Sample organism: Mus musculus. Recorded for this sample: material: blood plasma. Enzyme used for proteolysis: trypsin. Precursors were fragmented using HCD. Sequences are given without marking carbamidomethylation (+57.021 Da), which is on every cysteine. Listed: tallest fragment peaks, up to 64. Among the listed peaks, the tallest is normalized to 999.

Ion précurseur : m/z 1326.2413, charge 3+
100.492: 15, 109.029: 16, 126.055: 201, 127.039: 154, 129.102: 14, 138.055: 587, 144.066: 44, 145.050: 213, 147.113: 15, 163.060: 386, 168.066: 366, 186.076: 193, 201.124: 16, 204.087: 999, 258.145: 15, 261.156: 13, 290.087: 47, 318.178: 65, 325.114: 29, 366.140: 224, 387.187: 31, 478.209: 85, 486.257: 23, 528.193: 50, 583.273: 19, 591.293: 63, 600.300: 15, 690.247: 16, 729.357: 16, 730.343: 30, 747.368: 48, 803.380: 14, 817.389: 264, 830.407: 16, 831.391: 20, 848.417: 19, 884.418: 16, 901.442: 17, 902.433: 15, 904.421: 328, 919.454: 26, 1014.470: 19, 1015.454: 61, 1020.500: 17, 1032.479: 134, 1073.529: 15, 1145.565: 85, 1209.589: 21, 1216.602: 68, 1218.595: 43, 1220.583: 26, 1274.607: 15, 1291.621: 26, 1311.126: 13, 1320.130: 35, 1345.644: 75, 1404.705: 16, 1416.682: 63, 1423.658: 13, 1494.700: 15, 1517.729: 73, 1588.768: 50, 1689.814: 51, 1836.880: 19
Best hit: SLGEVN(HexNAc2Hex7)FTATAEALQSPELCGNK
Match probability: 0.90
Molecular formula: C161H262N30O83S | Theoretical neutral mass: 3975.6924 Da | Precursor error: +2.4 ppm | Observed mass: 3975.702 Da | Residues the ladder does not order: S1-L2, P17-E18
Peak labels:
147.113,y1
261.156,y2
318.178,y3
478.209,y4
591.293,y5
817.389,y7
904.421,y8
1032.479,y9
1145.565,y10
1216.602,y11
1345.644,y12
1416.682,y13
1517.729,y14
1588.768,y15
1689.814,y16
1836.880,y17
201.124,b2
258.145,b3
387.187,b4
486.257,b5
600.300,b6
747.368,b7
848.417,b8
919.454,b9
1020.500,b10
1220.583,b12
1291.621,b13
1404.705,b14
129.102,y1-H2O
1014.470,y9-H2O
1015.454,y9-NH3
583.273,b6-NH3
729.357,b7-H2O
730.343,b7-NH3
830.407,b8-H2O
831.391,b8-NH3
901.442,b9-H2O
902.433,b9-NH3
1073.529,b11-H2O
138.055,oxonium HexNAc fragment
144.066,oxonium HexNAc fragment
168.066,oxonium HexNAc-2H2O
186.076,oxonium HexNAc-H2O
204.087,oxonium HexNAc
366.140,oxonium HexHexNAc
528.193,oxonium Hex2HexNAc
1218.595,Y0^2
1320.130,Y1^2